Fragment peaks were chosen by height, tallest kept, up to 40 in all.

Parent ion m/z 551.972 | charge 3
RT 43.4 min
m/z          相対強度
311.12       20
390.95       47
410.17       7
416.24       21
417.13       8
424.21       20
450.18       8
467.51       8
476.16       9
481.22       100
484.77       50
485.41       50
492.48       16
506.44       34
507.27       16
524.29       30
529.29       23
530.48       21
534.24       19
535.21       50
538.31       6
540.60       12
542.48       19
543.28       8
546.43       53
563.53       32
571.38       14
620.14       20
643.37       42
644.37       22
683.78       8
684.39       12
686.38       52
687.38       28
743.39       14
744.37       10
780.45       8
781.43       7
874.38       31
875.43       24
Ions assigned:
* 416.24 = y4+
* 529.29 = y5+ +L
* 643.37 = y6+ +N
* 780.45 = y7+ +H
* 390.95 = y7++
* 484.77 = y9++ +GM
* 542.48 = y10++ +D
* 571.38 = b3+ +(+229.16)-LVE
* 686.38 = b4+ +D
* 743.39 = b5+ +G
* 874.38 = b6+ +M
* 506.44 = b7++ +H
* 563.53 = b8++ +N
* 620.14 = b9++ +L
* 683.78 = b11++ +GA
* 424.21 = b2-H2O+
* 417.13 = y4+ 13C
* 644.37 = y6+ 13C
* 687.38 = b4+ 13C
Peptide call: (+229.16)-LVEDGMHNLGALR (99%)
Mods: a TMT 6/10/11-plex tag on the N-terminus
Calculated mass: 1652.8871 Da
Bond coverage: 8 of 12
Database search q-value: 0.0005
Protein: Vacuolar fusion protein MON1 homolog B (Mon1b, Q8BMQ8)
Species: Mus musculus

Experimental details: Material from Mus musculus was analysed. Peptides were produced with trypsin as the protease. The fragmentation method was CID, and the measurements were made on LTQ Orbitrap Velos. Fragment tolerance: 0.5 m/z.